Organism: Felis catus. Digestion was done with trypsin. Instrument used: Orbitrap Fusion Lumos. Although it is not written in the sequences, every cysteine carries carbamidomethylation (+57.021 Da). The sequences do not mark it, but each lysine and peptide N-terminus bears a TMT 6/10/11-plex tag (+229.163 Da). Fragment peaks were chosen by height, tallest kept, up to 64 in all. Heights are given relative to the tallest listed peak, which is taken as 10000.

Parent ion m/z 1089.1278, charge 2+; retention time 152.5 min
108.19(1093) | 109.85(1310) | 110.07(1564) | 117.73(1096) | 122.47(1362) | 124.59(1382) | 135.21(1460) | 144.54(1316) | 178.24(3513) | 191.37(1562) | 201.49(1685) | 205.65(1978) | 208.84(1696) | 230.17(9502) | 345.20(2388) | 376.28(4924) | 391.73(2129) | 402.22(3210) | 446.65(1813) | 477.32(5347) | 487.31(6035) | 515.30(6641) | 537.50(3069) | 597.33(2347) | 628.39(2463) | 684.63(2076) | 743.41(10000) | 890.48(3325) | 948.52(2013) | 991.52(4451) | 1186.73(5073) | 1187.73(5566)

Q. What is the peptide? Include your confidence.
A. DGIIDFTPGSELLITK
Assignment confidence: 0.99

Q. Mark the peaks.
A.
376.28	y1
477.32	y2
1186.73	y9
345.20	b1
402.22	b2
515.30	b3
628.39	b4
743.41	b5
890.48	b6
991.52	b7
487.31	a3
230.17	whole tag
1187.73	y9 13C

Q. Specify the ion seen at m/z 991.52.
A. At m/z 991.52: b7, corresponding to the first 7 residues (DGIIDFT), charge 1+.

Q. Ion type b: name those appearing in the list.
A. b1, b2, b3, b4, b5, b6 and b7.

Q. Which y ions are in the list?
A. y1, y2 and y9.